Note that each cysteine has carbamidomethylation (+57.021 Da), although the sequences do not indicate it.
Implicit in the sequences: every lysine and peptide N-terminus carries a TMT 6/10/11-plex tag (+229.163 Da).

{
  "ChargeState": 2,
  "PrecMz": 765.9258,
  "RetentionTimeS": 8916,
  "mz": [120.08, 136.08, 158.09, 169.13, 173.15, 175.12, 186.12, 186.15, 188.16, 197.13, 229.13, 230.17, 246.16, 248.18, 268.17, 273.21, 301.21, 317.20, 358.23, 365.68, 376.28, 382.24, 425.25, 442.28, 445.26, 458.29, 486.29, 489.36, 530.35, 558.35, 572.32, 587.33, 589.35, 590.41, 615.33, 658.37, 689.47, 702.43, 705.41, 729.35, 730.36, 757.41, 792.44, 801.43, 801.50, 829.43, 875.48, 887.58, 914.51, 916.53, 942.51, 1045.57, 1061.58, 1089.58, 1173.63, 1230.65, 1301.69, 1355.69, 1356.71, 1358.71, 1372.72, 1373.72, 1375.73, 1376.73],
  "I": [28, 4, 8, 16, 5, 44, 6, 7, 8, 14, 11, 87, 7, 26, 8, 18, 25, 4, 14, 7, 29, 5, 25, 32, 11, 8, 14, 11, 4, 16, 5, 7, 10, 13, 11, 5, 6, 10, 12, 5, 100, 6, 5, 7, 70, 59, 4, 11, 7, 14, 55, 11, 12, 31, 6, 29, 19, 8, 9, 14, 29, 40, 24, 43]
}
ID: AGQEDVLFPVAR
How sure: 99%
Theoretical neutral mass: 1529.8405 Da
Precursor error: -2.2 ppm
Bond coverage: 10 of 11
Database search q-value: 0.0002
Measured neutral mass: 1529.837 Da
Marked peaks: 175.12 is y1, 246.16 is y2, 442.28 is y4, 589.35 is y5, 702.43 is y6, 801.50 is y7, 916.53 is y8, 1045.57 is y9, 1173.63 is y10, 1230.65 is y11, 301.21 is b1, 358.23 is b2, 486.29 is b3, 615.33 is b4, 730.36 is b5, 829.43 is b6, 942.51 is b7, 1089.58 is b8, 158.09 is y1-NH3, 229.13 is y2-NH3, 425.25 is y4-NH3, 572.32 is y5-NH3, 273.21 is a1, 458.29 is a3, 587.33 is a4, 801.43 is a6, 914.51 is a7, 1061.58 is a8, 757.41 is parent-NH3^2+, 169.13 is int(PV-CO), 197.13 is int(PV), 268.17 is int(PVA), 120.08 is imm. F, 230.17 is tag ion
Likely interfering peptide: SQIFSTASDNQPTVTIK (3+, m/z 765.76): 376.28 is y1, 445.26 is b2, 489.36 is y2, 558.35 is b3, 590.41 is y3, 689.47 is y4, 705.41 is b4, 792.44 is b5, 887.58 is y6

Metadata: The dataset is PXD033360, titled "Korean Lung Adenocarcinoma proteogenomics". The sample material stems from Homo sapiens. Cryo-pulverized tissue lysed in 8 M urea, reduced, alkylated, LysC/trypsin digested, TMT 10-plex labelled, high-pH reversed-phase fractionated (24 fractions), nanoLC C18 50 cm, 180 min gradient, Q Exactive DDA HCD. Recorded for this sample: material: lung tissue; clinical group: never-smoker lung adenocarcinoma without EGFR or ALK alteration; extract: tryptic peptides, high-pH reversed-phase fraction, global proteome; fraction: 10. The digesting enzyme was trypsin. Fragmentation by HCD; spectra measured on Q Exactive.